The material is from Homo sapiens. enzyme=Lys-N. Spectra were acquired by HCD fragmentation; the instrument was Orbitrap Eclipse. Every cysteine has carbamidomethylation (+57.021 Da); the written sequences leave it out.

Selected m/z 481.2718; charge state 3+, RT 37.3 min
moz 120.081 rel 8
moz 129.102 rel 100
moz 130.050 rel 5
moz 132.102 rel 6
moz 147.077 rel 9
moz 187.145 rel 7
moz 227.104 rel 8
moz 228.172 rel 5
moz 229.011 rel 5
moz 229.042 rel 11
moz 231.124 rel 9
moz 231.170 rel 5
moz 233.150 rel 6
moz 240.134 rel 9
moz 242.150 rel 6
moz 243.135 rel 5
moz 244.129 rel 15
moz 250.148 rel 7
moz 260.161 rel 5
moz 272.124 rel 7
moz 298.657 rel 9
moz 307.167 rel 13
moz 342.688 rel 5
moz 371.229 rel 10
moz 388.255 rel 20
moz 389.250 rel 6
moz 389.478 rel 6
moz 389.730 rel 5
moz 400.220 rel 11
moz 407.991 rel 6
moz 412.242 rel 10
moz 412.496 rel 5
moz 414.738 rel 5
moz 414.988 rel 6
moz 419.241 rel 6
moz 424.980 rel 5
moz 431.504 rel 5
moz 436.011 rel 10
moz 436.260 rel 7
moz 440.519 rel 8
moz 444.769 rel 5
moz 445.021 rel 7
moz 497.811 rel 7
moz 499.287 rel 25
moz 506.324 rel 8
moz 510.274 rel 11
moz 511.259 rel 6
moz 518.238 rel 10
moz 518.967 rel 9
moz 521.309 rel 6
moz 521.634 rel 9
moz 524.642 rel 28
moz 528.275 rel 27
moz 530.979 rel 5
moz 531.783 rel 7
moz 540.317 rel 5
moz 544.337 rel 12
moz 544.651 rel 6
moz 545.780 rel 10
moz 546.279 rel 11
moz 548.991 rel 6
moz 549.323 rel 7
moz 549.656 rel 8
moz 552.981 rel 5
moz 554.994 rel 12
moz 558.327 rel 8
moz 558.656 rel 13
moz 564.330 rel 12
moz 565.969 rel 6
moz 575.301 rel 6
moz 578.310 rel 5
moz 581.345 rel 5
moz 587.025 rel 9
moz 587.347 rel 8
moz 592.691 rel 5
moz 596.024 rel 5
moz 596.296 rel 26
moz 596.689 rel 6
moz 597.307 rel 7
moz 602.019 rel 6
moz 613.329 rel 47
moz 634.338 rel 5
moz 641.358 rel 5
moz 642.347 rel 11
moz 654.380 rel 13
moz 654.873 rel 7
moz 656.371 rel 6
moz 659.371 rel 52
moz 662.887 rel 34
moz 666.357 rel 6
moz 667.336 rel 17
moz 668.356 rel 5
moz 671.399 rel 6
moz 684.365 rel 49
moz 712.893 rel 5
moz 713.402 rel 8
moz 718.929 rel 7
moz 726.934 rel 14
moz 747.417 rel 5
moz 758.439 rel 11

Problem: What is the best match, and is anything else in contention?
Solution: KEIQNAVN[+0.9840]GVKQI (confidence 98%)

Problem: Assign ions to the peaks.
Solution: 132.102 = y1, 240.134 = b2-H2O, 242.150 = y2-H2O, 243.135 = y2-NH3, 250.148 = b4++, 260.161 = y2, 272.124 = internal VN[+0.9840]G, 298.657 = b5-NH3++, 307.167 = b5++, 342.688 = b6++, 371.229 = b3, 388.255 = y3, 400.220 = internal N[+0.9840]GVK, 499.287 = b4, 596.296 = b5-NH3, 613.329 = b5, 642.347 = y6-NH3, 656.371 = a6, 659.371 = y6, 666.357 = b6-H2O, 667.336 = b6-NH3, 684.365 = b6, 758.439 = y7

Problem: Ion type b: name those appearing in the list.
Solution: b3, b4, b5 and b6.